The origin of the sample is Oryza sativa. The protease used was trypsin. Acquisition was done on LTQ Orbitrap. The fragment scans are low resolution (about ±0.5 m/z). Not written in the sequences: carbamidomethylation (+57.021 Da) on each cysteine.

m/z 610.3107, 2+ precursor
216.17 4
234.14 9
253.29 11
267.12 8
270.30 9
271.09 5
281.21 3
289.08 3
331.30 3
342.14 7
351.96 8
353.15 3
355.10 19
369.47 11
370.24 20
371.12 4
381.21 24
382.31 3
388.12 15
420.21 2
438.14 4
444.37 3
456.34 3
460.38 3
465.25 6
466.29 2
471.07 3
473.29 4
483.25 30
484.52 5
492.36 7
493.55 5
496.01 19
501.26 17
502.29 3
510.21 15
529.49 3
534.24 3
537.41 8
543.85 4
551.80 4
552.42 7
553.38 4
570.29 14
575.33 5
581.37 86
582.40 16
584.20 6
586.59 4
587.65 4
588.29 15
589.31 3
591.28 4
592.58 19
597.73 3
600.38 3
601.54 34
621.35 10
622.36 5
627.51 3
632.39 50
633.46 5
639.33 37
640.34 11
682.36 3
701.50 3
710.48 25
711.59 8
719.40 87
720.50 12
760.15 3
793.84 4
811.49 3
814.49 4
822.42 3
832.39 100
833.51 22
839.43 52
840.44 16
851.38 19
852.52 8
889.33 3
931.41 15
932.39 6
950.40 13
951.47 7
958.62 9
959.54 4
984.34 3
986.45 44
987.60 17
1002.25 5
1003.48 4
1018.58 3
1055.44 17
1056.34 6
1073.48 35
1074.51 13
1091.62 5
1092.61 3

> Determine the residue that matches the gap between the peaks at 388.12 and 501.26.
Delta = 113.14; match: leucine or isoleucine (L/I) (residue mass 113.08).

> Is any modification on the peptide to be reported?
No, none to report.

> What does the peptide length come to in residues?
Residue count: 13.

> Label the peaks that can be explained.
289.08 (b4), 331.30 (y3), 370.24 (b5-H2O), 371.12 (b5-H2O+i), 388.12 (b5), 460.38 (y4), 473.29 (a6), 483.25 (b6-H2O), 501.26 (b6), 502.29 (b6+i), 510.21 (y10²⁺), 570.29 (b7-H2O), 575.33 (y5), 588.29 (b7), 589.31 (b7+i), 601.54 (precursor-H2O²⁺), 632.39 (y6), 633.46 (y6+i), 719.40 (y7), 720.50 (y7+i), 814.49 (y8-H2O), 832.39 (y8), 833.51 (y8+i), 889.33 (b10), 931.41 (y9), 932.39 (y9+i), 984.34 (b11-H2O), 1018.58 (y10), 1055.44 (b12-H2O), 1056.34 (b12-H2O+i), 1073.48 (b12), 1074.51 (b12+i)

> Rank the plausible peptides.
SGGSVLSGDELAK
Probability correct: 99%

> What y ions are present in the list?
y3, y4, y5, y6, y7, y8, y9 and y10.

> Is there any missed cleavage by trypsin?
None.